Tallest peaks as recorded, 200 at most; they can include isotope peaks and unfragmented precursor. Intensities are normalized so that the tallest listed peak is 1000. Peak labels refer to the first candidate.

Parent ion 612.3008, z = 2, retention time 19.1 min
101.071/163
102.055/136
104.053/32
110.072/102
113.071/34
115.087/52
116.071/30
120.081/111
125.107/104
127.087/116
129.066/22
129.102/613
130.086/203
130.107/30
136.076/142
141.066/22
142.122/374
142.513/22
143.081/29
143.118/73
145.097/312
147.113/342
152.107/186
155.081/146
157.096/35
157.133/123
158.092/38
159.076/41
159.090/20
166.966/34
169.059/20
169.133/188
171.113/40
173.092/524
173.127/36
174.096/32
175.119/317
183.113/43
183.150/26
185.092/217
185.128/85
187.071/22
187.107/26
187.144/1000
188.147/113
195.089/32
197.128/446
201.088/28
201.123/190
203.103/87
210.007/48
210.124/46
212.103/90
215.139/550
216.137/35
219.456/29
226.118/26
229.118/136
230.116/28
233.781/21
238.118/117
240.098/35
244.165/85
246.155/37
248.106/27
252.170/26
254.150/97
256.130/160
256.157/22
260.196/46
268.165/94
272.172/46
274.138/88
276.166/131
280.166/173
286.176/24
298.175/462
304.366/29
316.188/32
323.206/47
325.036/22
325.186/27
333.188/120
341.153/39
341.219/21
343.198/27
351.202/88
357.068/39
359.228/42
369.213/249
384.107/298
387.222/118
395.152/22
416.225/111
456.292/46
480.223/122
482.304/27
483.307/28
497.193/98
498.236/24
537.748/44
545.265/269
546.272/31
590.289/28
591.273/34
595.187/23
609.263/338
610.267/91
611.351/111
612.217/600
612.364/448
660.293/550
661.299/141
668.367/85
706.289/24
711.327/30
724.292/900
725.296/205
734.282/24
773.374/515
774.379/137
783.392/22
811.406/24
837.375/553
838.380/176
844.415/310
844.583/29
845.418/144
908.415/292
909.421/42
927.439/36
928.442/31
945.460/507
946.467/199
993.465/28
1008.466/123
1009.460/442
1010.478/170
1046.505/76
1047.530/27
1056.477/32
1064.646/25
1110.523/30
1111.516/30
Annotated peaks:
  102.055 immonium E
  104.053 immonium M
  158.092 y1-17
  175.119 y1
  187.144 a2
  188.147 a2 13C
  197.128 b2-18
  215.139 b2
  246.155 y2
  256.130 internal TTA-18
  268.165 internal TAI-18
  274.138 internal TTA
  286.176 internal TAI
  298.175 b3-18
  316.188 b3
  333.188 y3
  359.228 a4
  369.213 b4-18
  387.222 b4
  416.225 y4-64
  480.223 y4
  482.304 b5-18
  545.265 y5-64
  546.272 y5-64 13C
  609.263 y5
  610.267 y5 13C
  660.293 y6-64
  661.299 y6-64 13C
  706.289 y6-18
  724.292 y6
  725.296 y6 13C
  773.374 y7-64
  774.379 y7-64 13C
  837.375 y7
  838.380 y7 13C
  844.415 y8-64
  845.418 y8-64 13C
  908.415 y8
  909.421 y8 13C
  945.460 y9-64
  946.467 y9-64 13C
  1009.460 y9
  1046.505 y10-64
  1110.523 y10
Candidate: LTTAIDEM[+15.9949]SAR (99%)
Mods: oxidation on M8 | Monoisotopic mass: 1222.5864 Da | Precursor mass error: +0.6 ppm | Bond coverage: 10 of 10 | Source protein: Uncharacterized protein (PCOR1329_LOCUS8920, A0ABN9QCE0) | Residues: 450-460 | Residues the ladder does not order: none

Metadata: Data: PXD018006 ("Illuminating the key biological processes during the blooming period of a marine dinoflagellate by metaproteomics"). The sample was taken from Prorocentrum donghaiense. Sample details: material: cells (field phytoplankton); setting: coastal sea, dinoflagellate bloom area; extract: tryptic peptides, high-pH reversed-phase fraction. The protease used was trypsin. Setup: Q Exactive HF, HCD.